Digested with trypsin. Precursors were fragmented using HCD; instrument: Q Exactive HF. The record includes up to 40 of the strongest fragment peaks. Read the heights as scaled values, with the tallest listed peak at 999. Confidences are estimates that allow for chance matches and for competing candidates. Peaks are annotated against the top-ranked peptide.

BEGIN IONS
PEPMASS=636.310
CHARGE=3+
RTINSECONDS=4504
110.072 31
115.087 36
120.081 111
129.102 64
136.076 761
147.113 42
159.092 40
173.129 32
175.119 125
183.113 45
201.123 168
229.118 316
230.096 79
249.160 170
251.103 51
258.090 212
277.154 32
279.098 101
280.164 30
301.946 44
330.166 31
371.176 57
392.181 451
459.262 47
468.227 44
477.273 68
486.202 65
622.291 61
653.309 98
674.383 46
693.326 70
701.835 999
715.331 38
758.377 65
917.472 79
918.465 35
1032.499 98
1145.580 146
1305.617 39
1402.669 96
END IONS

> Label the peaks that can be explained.
y1 +R = 175.12, y5 = 674.38, y7 +NE = 917.47, y8 +D = 1032.50, y9 +L = 1145.58, y10 +C[Carbamidomethyl] = 1305.62, y10^2 = 653.31, y11 +P = 1402.67, y11^2 = 701.84, y12^2 +I = 758.38, b2 +ID = 229.12, b3 +Y = 392.18, y11-NH3^2 = 693.33, a2 = 201.12, int PC[Carbamidomethyl]-CO = 230.10, int YI-CO = 249.16, int DY-CO = 251.10, int PC[Carbamidomethyl] = 258.09, int YI = 277.15, int DY = 279.10, int IPC[Carbamidomethyl] = 371.18, int PC[Carbamidomethyl]LD = 486.20, imm(Y) = 136.08

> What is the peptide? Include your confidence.
IDYIPC[Carbamidomethyl]LDNEEEIKR
Probability correct: 0.99

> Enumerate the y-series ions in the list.
y1, y5, y7, y8, y9, y10, y11 and y12.

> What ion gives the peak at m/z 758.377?
The peak at m/z 758.377 is the ion y12^2, which here means the last 12 residues (IPCLDNEEEIKR), charge 2+.

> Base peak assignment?
Identity of m/z 701.835: y11^2 - the last 11 residues (PCLDNEEEIKR), charge 2+.

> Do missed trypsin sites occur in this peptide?
Cleavage did not occur after K14; the total is 1.